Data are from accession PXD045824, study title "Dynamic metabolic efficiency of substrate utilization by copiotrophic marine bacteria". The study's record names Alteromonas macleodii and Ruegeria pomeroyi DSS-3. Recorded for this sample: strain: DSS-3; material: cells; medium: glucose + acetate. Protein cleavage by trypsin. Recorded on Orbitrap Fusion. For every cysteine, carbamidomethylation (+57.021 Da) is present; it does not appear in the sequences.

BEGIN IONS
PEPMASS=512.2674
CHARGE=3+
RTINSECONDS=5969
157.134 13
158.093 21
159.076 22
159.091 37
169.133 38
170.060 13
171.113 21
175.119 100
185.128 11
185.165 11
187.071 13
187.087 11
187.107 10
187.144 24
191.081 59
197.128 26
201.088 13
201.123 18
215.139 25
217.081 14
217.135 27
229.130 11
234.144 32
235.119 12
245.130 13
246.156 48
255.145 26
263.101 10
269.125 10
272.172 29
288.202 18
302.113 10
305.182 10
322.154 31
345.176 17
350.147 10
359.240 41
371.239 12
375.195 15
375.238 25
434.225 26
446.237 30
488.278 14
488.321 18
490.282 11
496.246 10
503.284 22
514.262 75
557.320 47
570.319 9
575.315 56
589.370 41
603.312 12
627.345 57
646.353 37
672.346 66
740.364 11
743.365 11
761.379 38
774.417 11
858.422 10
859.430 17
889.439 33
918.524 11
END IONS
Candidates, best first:
- ERLDLFDASELAR | 99%
Mods: none; Chemical formula: C66H107N19O23; Calculated monoisotopic mass: 1533.7787 Da; Precursor mass error: +1.1 ppm; Share of listed intensity explained: 36%; Bond coverage: 9 of 12; Observed mass: 1533.780 Da
Fragment matches:
175.119,y(1)
246.156,y(2)
359.240,y(3)
488.278,y(4)
575.315,y(5)
646.353,y(6)
761.379,y(7)
514.262,b(4)
627.345,b(5)
774.417,b(6)
889.439,b(7)
158.093,y(1)-NH3
229.130,y(2)-NH3
743.365,y(7)-H2O
269.125,b(2)-NH3
371.239,a(3)